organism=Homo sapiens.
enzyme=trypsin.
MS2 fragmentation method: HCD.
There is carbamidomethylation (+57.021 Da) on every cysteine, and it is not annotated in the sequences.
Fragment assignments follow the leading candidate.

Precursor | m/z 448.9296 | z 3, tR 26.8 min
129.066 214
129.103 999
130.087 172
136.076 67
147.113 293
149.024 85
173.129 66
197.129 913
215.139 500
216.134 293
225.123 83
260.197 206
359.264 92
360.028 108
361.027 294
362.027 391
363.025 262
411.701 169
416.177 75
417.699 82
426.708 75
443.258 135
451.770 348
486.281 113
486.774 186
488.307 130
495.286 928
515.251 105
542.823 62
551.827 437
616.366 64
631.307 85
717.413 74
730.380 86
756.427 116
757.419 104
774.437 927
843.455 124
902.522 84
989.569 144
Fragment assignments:
- y1 +K, 147.113
- y2 +L, 260.197
- y3 +V, 359.264
- y4 +E, 488.307
- y5 +Q, 616.366
- y6 +T, 717.413
- y7 +G, 774.437
- y8 +K, 902.522
- y8++, 451.770
- y9 +S, 989.569
- y9++, 495.286
- y10++ +I, 551.827
- y1-H2O, 129.103
- y1-NH3, 130.087
- y7-H2O, 756.427
- y9-H2O++, 486.281
- y9-NH3++, 486.774
- y10-H2O++, 542.823
- b2-H2O, 225.123
- a2, 215.139
- int. SK, 216.134
- int. GTQE, 416.177
Match: EIISKGTQEVLK
Assignment confidence: 99%
PTMs: none
Calculated mass: 1343.7660 Da
Precursor error: +0.7 ppm
Matched intensity: 65%
Backbone bonds with an ion: 10 of 11
From protein: Leucine-rich repeat-containing protein 40 (LRRC40, Q9H9A6)
Location: 352-363
Residues whose order the peaks leave open: E1-I2